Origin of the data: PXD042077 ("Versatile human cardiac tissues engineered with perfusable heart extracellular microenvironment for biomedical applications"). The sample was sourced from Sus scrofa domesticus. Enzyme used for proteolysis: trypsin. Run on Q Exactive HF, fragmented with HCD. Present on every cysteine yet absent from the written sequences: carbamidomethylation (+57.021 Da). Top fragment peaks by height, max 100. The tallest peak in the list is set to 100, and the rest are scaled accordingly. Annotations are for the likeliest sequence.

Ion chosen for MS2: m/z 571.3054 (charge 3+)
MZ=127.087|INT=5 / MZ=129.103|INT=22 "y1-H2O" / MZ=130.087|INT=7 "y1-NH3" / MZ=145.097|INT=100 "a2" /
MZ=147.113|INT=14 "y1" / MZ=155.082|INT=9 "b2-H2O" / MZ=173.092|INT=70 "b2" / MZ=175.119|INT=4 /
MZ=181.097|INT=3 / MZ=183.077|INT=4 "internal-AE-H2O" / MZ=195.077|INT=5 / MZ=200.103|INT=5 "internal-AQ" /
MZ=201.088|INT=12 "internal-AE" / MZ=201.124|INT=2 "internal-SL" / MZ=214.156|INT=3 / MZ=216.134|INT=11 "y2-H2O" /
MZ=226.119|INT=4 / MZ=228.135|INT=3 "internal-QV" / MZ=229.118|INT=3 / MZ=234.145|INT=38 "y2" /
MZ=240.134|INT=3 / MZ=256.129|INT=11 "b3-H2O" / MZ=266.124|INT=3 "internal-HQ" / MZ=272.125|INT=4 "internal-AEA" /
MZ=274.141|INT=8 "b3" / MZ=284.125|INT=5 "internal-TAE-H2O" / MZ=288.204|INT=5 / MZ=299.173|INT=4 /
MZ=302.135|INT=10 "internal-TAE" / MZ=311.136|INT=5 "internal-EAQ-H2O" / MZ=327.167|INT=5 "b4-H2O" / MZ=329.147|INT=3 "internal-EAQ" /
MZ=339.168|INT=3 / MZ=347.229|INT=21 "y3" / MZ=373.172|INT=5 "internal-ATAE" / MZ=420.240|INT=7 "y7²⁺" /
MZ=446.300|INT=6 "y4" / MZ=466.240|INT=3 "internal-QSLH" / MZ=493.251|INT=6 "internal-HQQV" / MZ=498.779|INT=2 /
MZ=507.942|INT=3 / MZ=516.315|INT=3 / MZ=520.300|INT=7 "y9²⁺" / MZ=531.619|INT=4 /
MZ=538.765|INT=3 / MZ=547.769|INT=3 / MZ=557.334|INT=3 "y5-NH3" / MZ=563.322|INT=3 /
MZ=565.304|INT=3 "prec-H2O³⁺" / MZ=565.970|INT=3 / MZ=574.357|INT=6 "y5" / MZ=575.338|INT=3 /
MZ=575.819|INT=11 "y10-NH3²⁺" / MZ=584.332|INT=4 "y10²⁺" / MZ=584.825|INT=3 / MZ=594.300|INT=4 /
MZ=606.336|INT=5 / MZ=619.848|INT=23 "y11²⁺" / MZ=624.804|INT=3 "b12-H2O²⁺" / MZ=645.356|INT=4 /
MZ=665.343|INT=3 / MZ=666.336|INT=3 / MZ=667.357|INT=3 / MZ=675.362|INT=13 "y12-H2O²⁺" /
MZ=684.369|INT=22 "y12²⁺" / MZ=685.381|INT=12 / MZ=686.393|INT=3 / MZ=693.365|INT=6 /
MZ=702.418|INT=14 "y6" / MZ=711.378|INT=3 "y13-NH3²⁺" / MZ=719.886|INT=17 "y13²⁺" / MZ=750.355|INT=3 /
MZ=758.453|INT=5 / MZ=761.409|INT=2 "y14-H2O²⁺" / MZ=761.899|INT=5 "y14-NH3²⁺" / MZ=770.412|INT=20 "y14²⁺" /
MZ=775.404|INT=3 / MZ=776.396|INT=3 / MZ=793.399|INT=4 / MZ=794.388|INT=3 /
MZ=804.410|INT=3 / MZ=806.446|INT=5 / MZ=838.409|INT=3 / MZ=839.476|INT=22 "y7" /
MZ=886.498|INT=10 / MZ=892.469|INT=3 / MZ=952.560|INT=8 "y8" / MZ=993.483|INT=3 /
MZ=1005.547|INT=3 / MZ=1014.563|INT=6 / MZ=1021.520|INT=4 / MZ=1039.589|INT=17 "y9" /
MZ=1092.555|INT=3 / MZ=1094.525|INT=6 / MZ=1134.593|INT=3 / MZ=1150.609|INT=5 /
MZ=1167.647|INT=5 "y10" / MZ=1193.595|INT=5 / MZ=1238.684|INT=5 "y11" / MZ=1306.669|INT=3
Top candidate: TATAEAQSLHQQVLSK
Reliability: very high, 99%
Chemical formula: C72H122N22O26
Mass error: +2.5 ppm
Explained intensity: 76%
Bonds covered: 14 of 15
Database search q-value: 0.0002
Order taken from the database: T1-A2
Probable co-eluting peptide: KQQLEVELR (2+, m/z 571.83): y1 at 175.119, y2 at 288.204, y4 at 516.315, y5 at 645.356, y7 at 886.498, y8 at 1014.563